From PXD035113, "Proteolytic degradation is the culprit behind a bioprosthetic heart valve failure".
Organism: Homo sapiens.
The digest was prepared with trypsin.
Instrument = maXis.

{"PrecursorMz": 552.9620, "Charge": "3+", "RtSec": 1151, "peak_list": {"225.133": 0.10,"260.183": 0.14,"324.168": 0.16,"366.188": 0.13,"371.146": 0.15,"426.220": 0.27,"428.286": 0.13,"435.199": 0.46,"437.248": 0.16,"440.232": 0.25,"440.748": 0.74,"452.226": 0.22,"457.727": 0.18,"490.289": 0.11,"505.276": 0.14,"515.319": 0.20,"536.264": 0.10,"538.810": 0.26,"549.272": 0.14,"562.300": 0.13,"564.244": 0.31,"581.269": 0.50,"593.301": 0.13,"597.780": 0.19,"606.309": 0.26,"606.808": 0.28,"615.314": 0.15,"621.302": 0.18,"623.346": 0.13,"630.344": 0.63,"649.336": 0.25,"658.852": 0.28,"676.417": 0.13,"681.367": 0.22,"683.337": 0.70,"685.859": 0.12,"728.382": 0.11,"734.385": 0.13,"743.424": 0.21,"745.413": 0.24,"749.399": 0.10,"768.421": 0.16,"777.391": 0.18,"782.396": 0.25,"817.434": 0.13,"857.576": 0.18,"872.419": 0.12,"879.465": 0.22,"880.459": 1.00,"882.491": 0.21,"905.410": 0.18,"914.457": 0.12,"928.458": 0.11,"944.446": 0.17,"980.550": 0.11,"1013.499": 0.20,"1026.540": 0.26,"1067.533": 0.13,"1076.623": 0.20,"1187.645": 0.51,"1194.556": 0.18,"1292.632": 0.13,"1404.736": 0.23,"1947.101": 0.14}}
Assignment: NGVAQE[Dehydrated]PVHLDSPAIK
Match confidence: 0.25
Other candidates: something else [0.75]
Fragment matches: 324.168 is b4-H2O, 428.286 is y4, 440.748 is y8^2, 452.226 is b5-H2O, 457.727 is b9^2, 490.289 is y9^2, 515.319 is y5, 538.810 is y10^2, 562.300 is int. PVHLD, 564.244 is b6-NH3, 581.269 is b6, 630.344 is y6, 649.336 is y12-H2O^2, 743.424 is y7, 749.399 is a8, 777.391 is b8, 914.457 is b9, 1076.623 is y10, 1187.645 is y11